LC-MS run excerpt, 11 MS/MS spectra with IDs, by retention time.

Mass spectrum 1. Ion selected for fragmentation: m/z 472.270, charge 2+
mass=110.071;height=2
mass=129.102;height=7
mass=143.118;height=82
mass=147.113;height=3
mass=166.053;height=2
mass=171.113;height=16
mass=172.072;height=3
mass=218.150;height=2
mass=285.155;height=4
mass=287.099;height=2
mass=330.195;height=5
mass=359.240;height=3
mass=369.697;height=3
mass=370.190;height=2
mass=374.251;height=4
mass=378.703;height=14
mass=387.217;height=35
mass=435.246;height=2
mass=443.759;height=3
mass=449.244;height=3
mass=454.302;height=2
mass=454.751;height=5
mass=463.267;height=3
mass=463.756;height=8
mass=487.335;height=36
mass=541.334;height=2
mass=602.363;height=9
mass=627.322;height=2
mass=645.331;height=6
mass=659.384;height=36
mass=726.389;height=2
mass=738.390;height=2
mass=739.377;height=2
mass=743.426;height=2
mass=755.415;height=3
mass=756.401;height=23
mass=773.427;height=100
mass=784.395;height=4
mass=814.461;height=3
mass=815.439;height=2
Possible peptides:
1. GINGDIRAK (near certain)
PTMs: none | Matched intensity: 89% | Cleavages seen: 8 of 8 | Precursor neutral mass: 942.525 Da
Fragment assignments: y1-18 = 129.102, a2 = 143.118, y1 = 147.113, b2 = 171.113, int(NG) = 172.072, y2 = 218.150, b3 = 285.155, int(NGD) = 287.099, y6^2 = 330.195, y3 = 374.251, y7-17^2 = 378.703, y7^2 = 387.217, y8-17^2 = 435.246, y8^2 = 443.759, p-18^2 = 463.267, p-17^2 = 463.756, y4 = 487.335, y5 = 602.363, y6 = 659.384, b7 = 726.389, y7-18 = 755.415, y7-17 = 756.401, y7 = 773.427

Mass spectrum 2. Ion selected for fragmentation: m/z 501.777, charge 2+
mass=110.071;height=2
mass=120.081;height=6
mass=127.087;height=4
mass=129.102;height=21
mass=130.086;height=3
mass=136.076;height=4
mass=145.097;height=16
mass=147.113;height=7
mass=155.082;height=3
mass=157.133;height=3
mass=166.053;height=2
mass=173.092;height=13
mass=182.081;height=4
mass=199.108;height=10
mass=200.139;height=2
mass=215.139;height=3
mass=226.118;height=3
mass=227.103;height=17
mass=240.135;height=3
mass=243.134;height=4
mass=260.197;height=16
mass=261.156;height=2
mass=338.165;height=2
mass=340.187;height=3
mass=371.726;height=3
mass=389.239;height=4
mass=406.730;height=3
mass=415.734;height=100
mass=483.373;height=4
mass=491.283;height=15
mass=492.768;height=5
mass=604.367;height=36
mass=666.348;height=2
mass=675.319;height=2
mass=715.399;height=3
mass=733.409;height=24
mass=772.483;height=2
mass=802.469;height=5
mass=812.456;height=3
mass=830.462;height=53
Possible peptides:
1. ATPELGSSLK (near certain)
PTMs: none | Matched intensity: 85% | Cleavages seen: 6 of 9 | Precursor neutral mass: 1001.539 Da
Fragment assignments: y1-18 = 129.102, y1-17 = 130.086, a2 = 145.097, y1 = 147.113, b2-18 = 155.082, b2 = 173.092, int(TP) = 199.108, int(EL-28) = 215.139, int(PE) = 227.103, int(EL) = 243.134, y2 = 260.197, int(PEL) = 340.187, y8-18^2 = 406.730, y8^2 = 415.734, y5 = 491.283, p-18^2 = 492.768, y6 = 604.367, y7-18 = 715.399, y7 = 733.409, y8-18 = 812.456, y8 = 830.462

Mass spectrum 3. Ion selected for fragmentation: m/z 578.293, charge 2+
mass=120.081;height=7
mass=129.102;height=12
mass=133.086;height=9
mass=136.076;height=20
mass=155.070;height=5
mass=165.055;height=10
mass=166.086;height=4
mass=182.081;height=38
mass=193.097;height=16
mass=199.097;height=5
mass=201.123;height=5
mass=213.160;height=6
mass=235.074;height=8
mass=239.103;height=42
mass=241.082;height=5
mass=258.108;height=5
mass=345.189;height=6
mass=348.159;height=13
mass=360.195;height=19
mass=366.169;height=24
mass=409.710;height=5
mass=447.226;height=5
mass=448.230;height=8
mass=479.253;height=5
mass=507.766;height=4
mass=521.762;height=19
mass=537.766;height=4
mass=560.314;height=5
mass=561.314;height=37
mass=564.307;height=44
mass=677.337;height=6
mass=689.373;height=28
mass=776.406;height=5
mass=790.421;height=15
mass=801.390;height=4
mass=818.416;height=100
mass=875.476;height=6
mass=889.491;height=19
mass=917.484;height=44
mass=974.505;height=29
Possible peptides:
1. RQYLQEVGY (near certain)
PTMs: none | Matched intensity: 61% | Cleavages seen: 6 of 8 | Precursor neutral mass: 1154.571 Da
Fragment assignments: immonium Y = 136.076, y1 = 182.081, y2 = 239.103, int(QE) = 258.108, b5^2 = 345.189, b6^2 = 409.710, b3 = 448.230, b4 = 561.314, b5 = 689.373, a6 = 790.421, b6-17 = 801.390, b6 = 818.416, a7 = 889.491, b7 = 917.484, b8 = 974.505

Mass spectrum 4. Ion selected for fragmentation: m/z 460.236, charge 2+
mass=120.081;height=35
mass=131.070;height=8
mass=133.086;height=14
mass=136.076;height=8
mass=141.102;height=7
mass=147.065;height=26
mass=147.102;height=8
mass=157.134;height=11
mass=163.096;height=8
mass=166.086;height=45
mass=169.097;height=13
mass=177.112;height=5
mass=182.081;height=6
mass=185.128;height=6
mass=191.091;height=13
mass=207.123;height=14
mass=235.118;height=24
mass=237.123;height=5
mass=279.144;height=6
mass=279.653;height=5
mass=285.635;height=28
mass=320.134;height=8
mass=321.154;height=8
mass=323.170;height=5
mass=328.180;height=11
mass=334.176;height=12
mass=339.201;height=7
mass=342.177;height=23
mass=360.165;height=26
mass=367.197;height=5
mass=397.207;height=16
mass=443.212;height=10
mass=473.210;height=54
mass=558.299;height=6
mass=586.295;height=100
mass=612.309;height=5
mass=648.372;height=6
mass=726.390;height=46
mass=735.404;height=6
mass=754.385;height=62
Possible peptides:
1. SGRGDLPAF (near certain)
PTMs: none | Matched intensity: 59% | Cleavages seen: 4 of 8 | Precursor neutral mass: 918.457 Da
Fragment assignments: immonium F = 120.081, int(PA-28) = 141.102, y1 = 166.086, int(PA) = 169.097, y2 = 237.123, y3 = 334.176, b7^2 = 342.177, int(DLPA) = 397.207, b5 = 473.210, a6 = 558.299, b6 = 586.295, a8 = 726.390, b8 = 754.385

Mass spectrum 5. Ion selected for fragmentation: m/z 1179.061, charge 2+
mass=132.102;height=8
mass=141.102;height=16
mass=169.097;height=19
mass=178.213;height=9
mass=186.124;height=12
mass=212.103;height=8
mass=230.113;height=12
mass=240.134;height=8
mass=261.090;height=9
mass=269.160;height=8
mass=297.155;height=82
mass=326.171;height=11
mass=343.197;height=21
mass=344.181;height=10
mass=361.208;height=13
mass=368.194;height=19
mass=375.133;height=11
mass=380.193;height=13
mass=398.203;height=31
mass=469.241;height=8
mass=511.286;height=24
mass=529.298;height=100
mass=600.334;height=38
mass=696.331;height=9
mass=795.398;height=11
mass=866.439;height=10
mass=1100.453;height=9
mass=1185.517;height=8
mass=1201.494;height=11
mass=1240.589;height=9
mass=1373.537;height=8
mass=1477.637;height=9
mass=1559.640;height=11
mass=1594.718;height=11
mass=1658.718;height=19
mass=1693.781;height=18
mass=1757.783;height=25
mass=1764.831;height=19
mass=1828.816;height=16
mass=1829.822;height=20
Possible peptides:
1. MENVDAM[Oxidation]GVHTGDSVVVAPAQTL (near certain)
PTMs: oxidation on M7 | Matched intensity: 81% | Cleavages seen: 11 of 22 | Precursor neutral mass: 2356.107 Da
Fragment assignments: y1 = 132.102, int(AP-28) = 141.102, int(AP) = 169.097, int(QT-18) = 212.103, int(QT) = 230.113, int(APA) = 240.134, b2 = 261.090, int(PAQ) = 297.155, y3-18 = 343.197, y3-17 = 344.181, y3 = 361.208, int(APAQ) = 368.194, b3 = 375.133, int(PAQT) = 398.203, y5-18 = 511.286, y5 = 529.298, y6 = 600.334, b10 = 1100.453, b11 = 1201.494, b13 = 1373.537, b15 = 1559.640, b16-64 = 1594.718, b16 = 1658.718, b17-64 = 1693.781, b17 = 1757.783, b18 = 1828.816, b18 13C = 1829.822

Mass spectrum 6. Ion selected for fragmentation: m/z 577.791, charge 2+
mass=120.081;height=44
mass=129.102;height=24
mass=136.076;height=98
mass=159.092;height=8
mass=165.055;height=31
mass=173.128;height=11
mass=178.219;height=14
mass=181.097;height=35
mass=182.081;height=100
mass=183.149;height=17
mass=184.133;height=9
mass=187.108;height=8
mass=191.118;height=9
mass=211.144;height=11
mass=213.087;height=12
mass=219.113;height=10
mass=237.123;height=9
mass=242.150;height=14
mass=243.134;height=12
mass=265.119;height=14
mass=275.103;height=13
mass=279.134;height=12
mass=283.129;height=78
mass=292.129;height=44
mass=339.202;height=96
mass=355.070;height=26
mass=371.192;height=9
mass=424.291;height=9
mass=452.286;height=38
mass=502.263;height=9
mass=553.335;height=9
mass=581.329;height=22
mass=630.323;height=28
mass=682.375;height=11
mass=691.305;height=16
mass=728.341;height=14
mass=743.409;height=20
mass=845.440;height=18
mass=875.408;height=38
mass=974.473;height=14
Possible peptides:
1. YQPLQIETY (near certain)
PTMs: none | Matched intensity: 66% | Cleavages seen: 6 of 8 | Precursor neutral mass: 1153.567 Da
Fragment assignments: immonium Y = 136.076, y1 = 182.081, int(PL-28) = 183.149, int(PL) = 211.144, int(LQ) = 242.150, int(IE) = 243.134, y2-18 = 265.119, b2-17 = 275.103, y2 = 283.129, b2 = 292.129, int(QPL) = 339.202, int(QIE) = 371.192, int(PLQI) = 452.286, b4 = 502.263, int(PLQIE) = 581.329, b5 = 630.323, int(PLQIET) = 682.375, b6 = 743.409, y7-18 = 845.440, y8-17 = 974.473

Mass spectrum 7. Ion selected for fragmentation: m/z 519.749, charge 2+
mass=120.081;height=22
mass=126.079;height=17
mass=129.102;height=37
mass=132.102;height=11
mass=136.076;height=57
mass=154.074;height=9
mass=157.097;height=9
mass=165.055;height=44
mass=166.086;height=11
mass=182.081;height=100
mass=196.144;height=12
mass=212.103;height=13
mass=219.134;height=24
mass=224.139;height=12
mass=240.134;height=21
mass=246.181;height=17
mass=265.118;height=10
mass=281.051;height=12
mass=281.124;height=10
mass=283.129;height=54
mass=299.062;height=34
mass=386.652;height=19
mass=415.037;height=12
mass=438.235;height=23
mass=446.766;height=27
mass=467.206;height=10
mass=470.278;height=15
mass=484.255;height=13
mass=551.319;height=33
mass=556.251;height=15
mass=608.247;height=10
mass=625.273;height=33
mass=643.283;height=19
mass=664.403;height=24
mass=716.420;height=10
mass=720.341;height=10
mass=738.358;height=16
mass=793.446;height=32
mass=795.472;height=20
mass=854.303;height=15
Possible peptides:
1. NPSWASITY (near certain)
PTMs: none | Matched intensity: 38% | Cleavages seen: 5 of 8 | Precursor neutral mass: 1037.483 Da
Fragment assignments: immonium Y = 136.076, y1 = 182.081, b2 = 212.103, y2-18 = 265.118, b3-18 = 281.124, y2 = 283.129, b4-18 = 467.206, b5 = 556.251, b6-18 = 625.273, b6 = 643.283, b7-18 = 738.358

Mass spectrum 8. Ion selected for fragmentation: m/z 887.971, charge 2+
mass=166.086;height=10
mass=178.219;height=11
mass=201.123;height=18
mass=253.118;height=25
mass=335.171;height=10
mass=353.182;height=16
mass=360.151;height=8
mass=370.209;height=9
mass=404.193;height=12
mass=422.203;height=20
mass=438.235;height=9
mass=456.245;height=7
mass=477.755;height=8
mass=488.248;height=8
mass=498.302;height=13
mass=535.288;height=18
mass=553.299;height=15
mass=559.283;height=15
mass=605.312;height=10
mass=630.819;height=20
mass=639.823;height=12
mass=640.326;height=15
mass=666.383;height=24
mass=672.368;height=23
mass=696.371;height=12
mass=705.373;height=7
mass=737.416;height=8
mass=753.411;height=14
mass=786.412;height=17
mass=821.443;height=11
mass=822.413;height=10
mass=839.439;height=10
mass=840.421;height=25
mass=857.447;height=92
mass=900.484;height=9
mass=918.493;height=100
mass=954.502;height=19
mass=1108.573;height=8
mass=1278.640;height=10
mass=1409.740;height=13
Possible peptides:
1. SGSQKALNAPPGTSLISF (near certain)
PTMs: none | Matched intensity: 76% | Cleavages seen: 12 of 17 | Precursor neutral mass: 1773.927 Da
Fragment assignments: y1 = 166.086, int(SL) = 201.123, y2 = 253.118, int(PPGT) = 353.182, b4 = 360.151, int(ALNA) = 370.209, int(PGTSL) = 456.245, b10^2 = 477.755, b5 = 488.248, int(PPGTSL) = 553.299, b6 = 559.283, b13^2 = 605.312, b14-18^2 = 639.823, b14-18^2 13C = 640.326, b7 = 672.368, b15-18^2 = 696.371, b15^2 = 705.373, b8 = 786.412, y8 = 821.443, b9-18 = 839.439, b9-17 = 840.421, b9 = 857.447, y9-18 = 900.484, y9 = 918.493, b10 = 954.502, b12 = 1108.573, b14-18 = 1278.640, b15 = 1409.740

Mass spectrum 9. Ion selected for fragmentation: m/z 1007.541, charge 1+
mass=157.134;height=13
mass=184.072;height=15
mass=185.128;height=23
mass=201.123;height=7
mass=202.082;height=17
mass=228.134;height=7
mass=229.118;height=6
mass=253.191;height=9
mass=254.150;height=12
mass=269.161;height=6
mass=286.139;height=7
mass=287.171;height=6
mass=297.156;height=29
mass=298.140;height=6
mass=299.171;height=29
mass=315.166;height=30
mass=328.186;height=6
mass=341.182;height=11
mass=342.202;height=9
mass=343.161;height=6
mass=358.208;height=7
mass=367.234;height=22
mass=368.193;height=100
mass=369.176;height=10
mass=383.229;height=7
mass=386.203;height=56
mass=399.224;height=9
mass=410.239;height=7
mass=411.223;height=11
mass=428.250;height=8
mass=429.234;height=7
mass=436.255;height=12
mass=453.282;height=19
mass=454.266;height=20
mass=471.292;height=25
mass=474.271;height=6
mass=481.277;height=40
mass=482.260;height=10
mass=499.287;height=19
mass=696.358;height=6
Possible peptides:
1. ALNSIIDVY (near certain)
PTMs: none | Matched intensity: 72% | Cleavages seen: 4 of 8 | Precursor neutral mass: 1006.534 Da
Fragment assignments: a2 = 157.134, int(NS-18) = 184.072, b2 = 185.128, int(SI) = 201.123, int(NS) = 202.082, int(LN) = 228.134, int(ID) = 229.118, int(LNS-18) = 297.156, b3 = 299.171, int(LNS) = 315.166, int(IDV) = 328.186, int(IID) = 342.202, a4 = 358.208, b4-18 = 368.193, b4-17 = 369.176, b4 = 386.203, int(LNSI) = 428.250, int(SIID) = 429.234, a5 = 471.292, b5-18 = 481.277, b5-17 = 482.260, b5 = 499.287

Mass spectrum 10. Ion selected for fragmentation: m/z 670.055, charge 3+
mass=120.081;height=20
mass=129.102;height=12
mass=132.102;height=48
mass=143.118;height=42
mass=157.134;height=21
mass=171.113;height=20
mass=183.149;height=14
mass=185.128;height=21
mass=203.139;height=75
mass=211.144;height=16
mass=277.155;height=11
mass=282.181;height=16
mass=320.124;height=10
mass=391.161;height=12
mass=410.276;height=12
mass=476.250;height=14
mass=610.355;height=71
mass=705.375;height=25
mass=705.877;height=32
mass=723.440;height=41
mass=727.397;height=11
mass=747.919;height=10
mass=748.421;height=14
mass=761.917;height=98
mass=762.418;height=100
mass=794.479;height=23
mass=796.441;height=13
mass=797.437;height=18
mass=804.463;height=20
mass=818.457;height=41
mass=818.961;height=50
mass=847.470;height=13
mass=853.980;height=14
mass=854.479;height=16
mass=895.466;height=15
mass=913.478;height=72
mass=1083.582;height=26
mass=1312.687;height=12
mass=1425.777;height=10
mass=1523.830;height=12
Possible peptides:
1. AVPLAKTDTWPKDVGILAL (very likely)
PTMs: none | Matched intensity: 47% | Cleavages seen: 5 of 18 | Precursor neutral mass: 2007.143 Da
Fragment assignments: y1 = 132.102, a2 = 143.118, b2 = 171.113, y2-18 = 185.128, y2 = 203.139, b6-17^2 = 282.181, int(PLAK) = 410.276, int(PKDVGI) = 610.355, b14^2 = 761.917, b14^2 13C = 762.418, b10 = 1083.582

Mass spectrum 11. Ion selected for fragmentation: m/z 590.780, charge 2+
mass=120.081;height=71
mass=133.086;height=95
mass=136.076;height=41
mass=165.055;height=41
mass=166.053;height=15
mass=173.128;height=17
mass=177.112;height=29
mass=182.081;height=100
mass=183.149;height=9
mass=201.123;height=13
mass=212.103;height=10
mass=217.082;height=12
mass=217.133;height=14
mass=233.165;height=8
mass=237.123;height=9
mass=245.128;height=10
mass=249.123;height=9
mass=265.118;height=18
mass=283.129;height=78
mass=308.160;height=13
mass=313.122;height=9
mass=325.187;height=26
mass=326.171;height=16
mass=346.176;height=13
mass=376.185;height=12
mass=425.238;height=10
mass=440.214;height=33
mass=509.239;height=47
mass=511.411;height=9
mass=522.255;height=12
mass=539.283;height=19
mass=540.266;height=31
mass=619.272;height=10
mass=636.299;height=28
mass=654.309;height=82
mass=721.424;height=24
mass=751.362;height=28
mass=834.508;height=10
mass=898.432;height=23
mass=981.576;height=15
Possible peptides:
1. NPIDVDPFTY (near certain)
PTMs: none | Matched intensity: 69% | Cleavages seen: 8 of 9 | Precursor neutral mass: 1179.545 Da
Fragment assignments: immonium F = 120.081, immonium Y = 136.076, y1 = 182.081, b2 = 212.103, int(PF-28) = 217.133, int(PF) = 245.128, int(FT) = 249.123, y2-18 = 265.118, y2 = 283.129, b3-17 = 308.160, b3 = 325.187, int(PID) = 326.171, int(PFT) = 346.176, int(PIDV) = 425.238, b4 = 440.214, y4-18 = 509.239, b5-17 = 522.255, b5 = 539.283, int(PIDVD) = 540.266, b6-18 = 636.299, b6 = 654.309, b7 = 751.362, b8 = 898.432

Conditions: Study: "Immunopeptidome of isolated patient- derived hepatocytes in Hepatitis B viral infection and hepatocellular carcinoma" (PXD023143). Derived from Homo sapiens. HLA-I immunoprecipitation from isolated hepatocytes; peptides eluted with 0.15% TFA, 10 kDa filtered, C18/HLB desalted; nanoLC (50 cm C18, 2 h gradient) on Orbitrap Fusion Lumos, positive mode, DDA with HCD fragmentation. Sample conditions: extract: HLA-I bound peptides (immunoprecipitation). Keep in mind that nobody digested this sample with a protease before measuring it. Recorded with HCD fragmentation (instrument: Orbitrap Fusion Lumos).